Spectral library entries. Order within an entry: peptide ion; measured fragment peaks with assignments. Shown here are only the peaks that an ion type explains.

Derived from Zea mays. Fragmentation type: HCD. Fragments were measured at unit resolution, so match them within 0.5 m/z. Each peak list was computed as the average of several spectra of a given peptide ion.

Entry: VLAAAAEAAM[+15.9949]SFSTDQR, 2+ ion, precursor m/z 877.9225
175.2  59 y1
185.1  48 a2
213.2  46 b2
284.3  69 b3
303.2  100 y2
327.2  35 a4
355.1  45 b4
398.4  27 a5
426.4  42 b5
750.5  25 b9-H2O
753.4  33 y6
840.5  56 y7
987.6  29 y8
1058.4  70 y9
1059.5  27 y9 isotope
1129.6  62 y10
1258.6  58 y11
1259.7  29 y11 isotope
1329.6  58 y12
Confidence in the match: 0.99